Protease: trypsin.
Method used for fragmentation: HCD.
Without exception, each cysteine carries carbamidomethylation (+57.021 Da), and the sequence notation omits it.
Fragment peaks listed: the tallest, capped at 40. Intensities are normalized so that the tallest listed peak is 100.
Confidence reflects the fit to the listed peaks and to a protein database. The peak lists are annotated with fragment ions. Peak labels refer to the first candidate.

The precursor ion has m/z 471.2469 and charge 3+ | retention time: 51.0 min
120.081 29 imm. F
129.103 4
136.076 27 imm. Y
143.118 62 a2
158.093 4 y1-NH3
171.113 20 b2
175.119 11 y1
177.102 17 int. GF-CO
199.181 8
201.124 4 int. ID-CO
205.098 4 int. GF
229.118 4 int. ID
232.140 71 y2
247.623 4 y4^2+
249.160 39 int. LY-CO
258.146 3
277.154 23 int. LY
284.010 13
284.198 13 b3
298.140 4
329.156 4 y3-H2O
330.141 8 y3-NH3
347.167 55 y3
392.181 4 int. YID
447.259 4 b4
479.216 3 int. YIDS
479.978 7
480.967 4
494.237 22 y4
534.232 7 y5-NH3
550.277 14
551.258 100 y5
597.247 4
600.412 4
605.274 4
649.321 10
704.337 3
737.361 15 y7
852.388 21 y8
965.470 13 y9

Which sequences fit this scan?
#1 GILYIDSVGFN(+0.98)GR 0.99

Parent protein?
Pantothenate kinase 2, mitochondrial (PANK2, Q9BZ23), residues 345 to 357.

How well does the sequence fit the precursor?
We calculate m/z 471.2454, so the error is +3.2 ppm.

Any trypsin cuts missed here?
The peptide contains none.